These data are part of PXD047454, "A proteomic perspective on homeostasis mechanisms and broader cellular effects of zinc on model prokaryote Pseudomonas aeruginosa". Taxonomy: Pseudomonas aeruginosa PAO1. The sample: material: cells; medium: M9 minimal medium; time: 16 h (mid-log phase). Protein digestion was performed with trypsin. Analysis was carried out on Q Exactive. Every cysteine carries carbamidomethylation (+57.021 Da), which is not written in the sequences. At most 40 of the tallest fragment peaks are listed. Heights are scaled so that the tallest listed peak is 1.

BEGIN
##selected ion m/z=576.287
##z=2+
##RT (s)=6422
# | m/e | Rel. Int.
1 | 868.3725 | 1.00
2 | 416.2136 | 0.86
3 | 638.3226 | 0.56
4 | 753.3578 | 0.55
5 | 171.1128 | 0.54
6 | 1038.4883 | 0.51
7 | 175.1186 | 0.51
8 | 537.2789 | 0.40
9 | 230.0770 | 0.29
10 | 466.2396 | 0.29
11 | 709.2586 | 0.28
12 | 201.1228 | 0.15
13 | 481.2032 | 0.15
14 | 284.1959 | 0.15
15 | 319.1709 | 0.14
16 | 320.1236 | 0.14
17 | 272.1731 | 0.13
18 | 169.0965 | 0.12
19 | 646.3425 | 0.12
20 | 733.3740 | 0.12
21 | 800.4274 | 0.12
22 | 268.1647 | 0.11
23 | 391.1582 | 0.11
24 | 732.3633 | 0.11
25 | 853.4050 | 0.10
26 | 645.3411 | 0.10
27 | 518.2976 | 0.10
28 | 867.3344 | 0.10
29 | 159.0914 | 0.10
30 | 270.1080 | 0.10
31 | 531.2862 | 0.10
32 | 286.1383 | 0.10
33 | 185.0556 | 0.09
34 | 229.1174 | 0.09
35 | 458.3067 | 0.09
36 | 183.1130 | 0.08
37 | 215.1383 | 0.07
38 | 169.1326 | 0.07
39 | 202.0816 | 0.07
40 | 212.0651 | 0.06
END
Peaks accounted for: 868.37 [y_8], 638.32 [y_6], 753.36 [y_7], 171.11 [b_2], 1038.49 [y_10], 175.12 [y_1], 537.28 [y_5], 466.24 [y_4], 201.12 [internal LD-CO], 284.20 [b_3], 319.17 [y_3], 286.14 [internal GLD], 229.12 [internal LD]
Match: LGLDDTAFSGR
Confidence in the match: very strong
Other candidates: n/a
Elemental formula: C49H78N14O18
Share of listed intensity explained: 56%
Bonds covered: 9 of 10
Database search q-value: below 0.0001
Species: Pseudomonas aeruginosa